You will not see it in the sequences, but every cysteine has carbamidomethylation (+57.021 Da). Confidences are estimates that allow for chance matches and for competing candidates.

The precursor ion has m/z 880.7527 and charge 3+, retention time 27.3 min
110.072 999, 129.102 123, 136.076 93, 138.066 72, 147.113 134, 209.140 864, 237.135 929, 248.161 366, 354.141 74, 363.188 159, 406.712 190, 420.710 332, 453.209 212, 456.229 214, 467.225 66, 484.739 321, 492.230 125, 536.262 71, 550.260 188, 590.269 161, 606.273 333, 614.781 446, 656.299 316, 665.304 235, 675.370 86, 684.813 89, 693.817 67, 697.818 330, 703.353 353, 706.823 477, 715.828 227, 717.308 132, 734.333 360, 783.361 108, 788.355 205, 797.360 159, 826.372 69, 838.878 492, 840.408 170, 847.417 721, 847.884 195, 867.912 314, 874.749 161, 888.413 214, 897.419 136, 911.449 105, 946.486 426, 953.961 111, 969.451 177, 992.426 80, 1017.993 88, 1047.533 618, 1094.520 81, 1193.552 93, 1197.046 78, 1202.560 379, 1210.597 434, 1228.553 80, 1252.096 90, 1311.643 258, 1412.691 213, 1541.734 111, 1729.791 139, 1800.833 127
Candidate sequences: {"HVTDHIHAGMETTYTVLQNEDTK": 0.99}
Modified residues: none; Calculated mass: 2639.2286 Da; Bonds covered: 21 of 22; Order not fixed by the main ion series: T3-D4
Matched peaks: 110.072: Imm-H; 237.135: b2; 209.140: a2; 847.417: y7; 1047.533: y9; 838.878: b15-H2O 2+; 706.823: b13-H2O 2+; 614.781: b11 2+; 1210.597: y10; 946.486: y8; 1202.560: y21 2+; 248.161: y2; 734.333: y6; 703.353: b6; 606.273: y5; 420.710: b7 2+; 484.739: b9 2+; 656.299: b12-H2O 2+; 1311.643: y11; 665.304: b12 2+; 715.828: b13 2+; 456.229: b8 2+; 888.413: b16-H2O 2+; 1412.691: y12; 453.209: b4; 788.355: b14-H2O 2+; 847.884: b15 2+; 550.260: b10 2+; 969.451: y17 2+; 840.408: b7; 590.269: b5; 874.749: parent-H2O 3+; 363.188: y3; 797.360: b14 2+; 1729.791: y15; 897.419: b16 2+; 147.113: y1; 717.308: y6-NH3; 1800.833: y16; 492.230: y4; 129.102: y1-H2O; 953.961: b17 2+; 1541.734: y13; 911.449: b8; 136.076: Imm-Y; 1252.096: y22 2+; 1017.993: b18 2+; 1094.520: y19 2+; 1228.553: b11; 1197.046: b21 2+; 354.141: int(TDH); 467.225: int(TDHI)

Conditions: Organism(s): Homo sapiens. Sample details: material: blood plasma. The method of fragmentation was HCD.